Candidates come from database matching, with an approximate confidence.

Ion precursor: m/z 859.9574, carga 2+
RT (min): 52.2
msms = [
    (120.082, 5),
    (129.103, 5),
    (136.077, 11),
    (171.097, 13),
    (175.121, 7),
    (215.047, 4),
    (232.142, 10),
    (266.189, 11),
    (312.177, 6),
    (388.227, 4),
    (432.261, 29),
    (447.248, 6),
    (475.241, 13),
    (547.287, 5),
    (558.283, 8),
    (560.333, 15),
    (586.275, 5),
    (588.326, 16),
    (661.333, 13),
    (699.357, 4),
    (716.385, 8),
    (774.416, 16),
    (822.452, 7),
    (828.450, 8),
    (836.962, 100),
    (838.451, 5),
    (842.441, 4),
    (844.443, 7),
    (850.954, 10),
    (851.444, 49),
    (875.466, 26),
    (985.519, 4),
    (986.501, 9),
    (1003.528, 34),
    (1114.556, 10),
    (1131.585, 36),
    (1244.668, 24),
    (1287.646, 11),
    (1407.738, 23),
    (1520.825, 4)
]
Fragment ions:
1131.585 y10
1003.528 y9
432.261 y4
875.466 y8
1244.668 y11
1407.738 y12
774.416 y7
661.333 y6
136.077 imm. Y
1114.556 y10-NH3
232.142 y2
986.501 y9-NH3
175.121 y1
547.287 y5
1520.825 y13
985.519 y9-H2O
ID: [Acetyl]-RLYLQQTLNDTVGR [strong]
Mods: acetylation on the N-terminus
Molecular formula: C74H123N23O24
Theoretical neutral mass: 1717.9111 Da
Precursor mass error: -6.3 ppm
Explained intensity: 45%
Bonds covered: 12 of 13
Neutral mass: 1717.900 Da
Order taken from the database: T11-V12

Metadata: Taxon: Homo sapiens. Method used for fragmentation: HCD.